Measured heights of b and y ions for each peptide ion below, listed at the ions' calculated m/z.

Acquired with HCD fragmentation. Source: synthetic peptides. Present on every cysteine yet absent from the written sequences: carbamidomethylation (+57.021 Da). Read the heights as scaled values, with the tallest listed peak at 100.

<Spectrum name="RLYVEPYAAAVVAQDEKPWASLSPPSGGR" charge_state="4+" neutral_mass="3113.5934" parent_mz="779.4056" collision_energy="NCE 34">
<MZ>175.119 217.132 237.127 285.653 289.162 329.169 376.194 379.713 447.242 461.245 473.247 496.764 532.282 567.801 570.299 606.312 617.335 657.331 661.367 670.359 734.881 758.420 770.416 792.394 856.424 857.448 891.942 921.483 928.485 941.476 991.010 992.520 1026.529 1063.557 1114.564 1134.594 1211.617 1233.663 1332.731</MZ>
<rel>30 3 8 29 3 4 7 16 7 17 30 53 42 35 100 6 12 55 49 5 5 6 12 7 19 24 13 22 12 14 6 23 4 14 4 36 46 18 5</rel>
<assignment>"y1" "b3(2+)" "y5(2+)" "y6(2+)" "y3" "y7(2+)" "y4" "b6(2+)" "y13(3+)" "b7(2+)" "y5" "b8(2+)" "b9(2+)" "b10(2+)" "y6" "y12(2+)" "b11(2+)" "y7" "b5" "y13(2+)" "y14(2+)" "b6" "y8" "y15(2+)" "y16(2+)" "y9" "y17(2+)" "b7" "y10" "y18(2+)" "y19(2+)" "b8" "y20(2+)" "b9" "y11" "b10" "y12" "b11" "b12"</assignment>
</Spectrum>

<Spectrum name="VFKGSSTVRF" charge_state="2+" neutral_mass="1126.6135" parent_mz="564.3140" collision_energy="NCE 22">
<MZ>166.086 247.144 322.187 375.239 421.256 432.261 441.246 481.775 514.780 519.293 522.303 606.325 609.336 696.367 707.372 753.389 806.441 881.484 1028.552</MZ>
<rel>1 12 2 7 1 4 100 10 34 3 2 1 5 6 1 43 1 14 1</rel>
<assignment>"y1" "b2" "y2" "b3" "y3" "b4" "y8(2+)" "b9(2+)" "y9(2+)" "b5" "y4" "b6" "y5" "y6" "b7" "y7" "b8" "y8" "y9"</assignment>
</Spectrum>

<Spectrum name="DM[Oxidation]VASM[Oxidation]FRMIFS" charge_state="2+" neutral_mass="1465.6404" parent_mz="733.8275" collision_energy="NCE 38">
<MZ>106.050 253.118 263.070 362.138 433.175 485.710 653.344 800.412 947.448 1034.480 1101.453 1105.517 1204.585 1214.537</MZ>
<rel>2 14 100 24 2 4 4 7 2 9 4 9 5 1</rel>
<assignment>"y1" "y2" "b2" "b3" "b4" "b8(2+)" "y5" "y6" "y7" "y8" "b9" "y9" "y10" "b10"</assignment>
</Spectrum>

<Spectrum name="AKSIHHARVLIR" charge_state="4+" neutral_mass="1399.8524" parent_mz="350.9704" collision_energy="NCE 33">
<MZ>175.119 200.139 201.147 269.161 287.171 288.203 288.856 301.175 328.732 334.542 337.690 364.250 372.237 400.255 401.247 401.287 432.780 443.946 451.259 500.355 501.309 537.314 557.851 601.367 656.457 727.494 864.553</MZ>
<rel>32 4 1 2 3 7 27 1 3 50 1 43 3 1 11 4 100 3 1 8 89 1 16 43 1 2 1</rel>
<assignment>"y1" "b2" "y3(2+)" "b5(2+)" "b3" "y2" "y7(3+)" "b8(3+)" "y5(2+)" "y8(3+)" "b6(2+)" "y6(2+)" "y9(3+)" "b4" "y10(3+)" "y3" "y7(2+)" "y11(3+)" "b8(2+)" "y4" "y8(2+)" "b5" "y9(2+)" "y10(2+)" "y5" "y6" "y7"</assignment>
</Spectrum>

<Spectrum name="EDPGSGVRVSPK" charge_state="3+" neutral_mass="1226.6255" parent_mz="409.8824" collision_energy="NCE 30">
<MZ>147.113 244.166 245.077 331.198 371.732 415.248 443.759 492.285 742.457 829.489 886.510</MZ>
<rel>7 19 9 4 8 15 83 100 4 11 23</rel>
<assignment>"y1" "y2" "b2" "y3" "y7(2+)" "y8(2+)" "y9(2+)" "y10(2+)" "y7" "y8" "y9"</assignment>
</Spectrum>

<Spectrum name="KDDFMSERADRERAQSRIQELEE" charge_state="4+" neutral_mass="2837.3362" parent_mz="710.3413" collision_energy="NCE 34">
<MZ>148.060 244.129 277.103 359.156 548.620 598.256 601.804 610.642 676.307 679.855 705.689 731.359 734.700 744.376 760.372 774.045 778.380 817.059 822.427 827.403 854.397 854.754 865.745 897.768 904.088</MZ>
<rel>84 25 9 26 31 19 10 4 5 18 5 7 12 11 7 5 41 38 94 48 37 27 64 11 100</rel>
<assignment>"y1" "b2" "y2" "b3" "y13(3+)" "b10(2+)" "y10(2+)" "y15(3+)" "b11(2+)" "y11(2+)" "y17(3+)" "b18(3+)" "y18(3+)" "y12(2+)" "y6" "b19(3+)" "y19(3+)" "b20(3+)" "y13(2+)" "y20(3+)" "b14(2+)" "b21(3+)" "y21(3+)" "b22(3+)" "y22(3+)"</assignment>
</Spectrum>

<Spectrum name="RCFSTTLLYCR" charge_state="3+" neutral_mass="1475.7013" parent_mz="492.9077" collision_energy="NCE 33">
<MZ>175.119 249.610 276.123 306.152 317.139 335.150 362.694 433.713 464.207 498.213 551.240 571.787 611.297 652.287 724.381 753.335 825.429 866.419 926.476 979.503</MZ>
<rel>26 3 2 4 7 20 1 1 11 100 12 5 95 13 29 37 8 20 1 2</rel>
<assignment>"y1" "y3(2+)" "b4(2+)" "y4(2+)" "b2" "y2" "y5(2+)" "b7(2+)" "b3" "y3" "b4" "b9(2+)" "y4" "b5" "y5" "b6" "y6" "b7" "y7" "b8"</assignment>
</Spectrum>